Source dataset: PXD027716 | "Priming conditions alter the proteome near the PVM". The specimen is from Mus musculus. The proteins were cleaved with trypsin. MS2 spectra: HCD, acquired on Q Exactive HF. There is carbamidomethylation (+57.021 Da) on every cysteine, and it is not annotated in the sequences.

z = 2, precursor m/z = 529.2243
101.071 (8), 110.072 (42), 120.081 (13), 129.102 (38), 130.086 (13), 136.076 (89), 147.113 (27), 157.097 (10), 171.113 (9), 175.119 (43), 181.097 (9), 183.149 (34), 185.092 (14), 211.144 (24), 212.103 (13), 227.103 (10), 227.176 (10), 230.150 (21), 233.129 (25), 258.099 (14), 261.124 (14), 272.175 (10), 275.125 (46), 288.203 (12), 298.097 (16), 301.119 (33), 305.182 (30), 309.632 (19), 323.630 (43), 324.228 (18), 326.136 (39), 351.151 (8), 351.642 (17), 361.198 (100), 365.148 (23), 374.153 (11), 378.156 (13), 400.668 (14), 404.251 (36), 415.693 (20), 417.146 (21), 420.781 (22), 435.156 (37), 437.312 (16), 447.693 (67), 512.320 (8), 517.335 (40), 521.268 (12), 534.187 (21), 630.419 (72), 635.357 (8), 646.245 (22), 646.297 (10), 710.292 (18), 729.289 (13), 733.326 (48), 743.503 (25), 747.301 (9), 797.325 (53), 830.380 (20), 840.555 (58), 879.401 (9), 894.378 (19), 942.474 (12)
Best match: YPSSM[Oxidation]DWR
P(correct): 99%
Share of listed intensity explained: 34% | Bonds covered: 5 of 7 | Protein match: Pro-cathepsin H (Ctsh, P49935) | Location: 114-121 | Organism: Mus musculus | Observed mass: 1056.434 Da | Termini: one end was not made by the enzyme
Ion assignments:
- y2, 361.198
- Y immonium, 136.076
- y7 2+, 447.693
- y6, 797.325
- y6-CH4SO, 733.326
- y1, 175.119
- a2, 233.129
- internal PSSM[Oxidation]D, 534.187
- y7-CH4SO, 830.380
- y7-CH4SO 2+, 415.693
- y7, 894.378
- y5, 710.292
- b2, 261.124
- y5-CH4SO, 646.297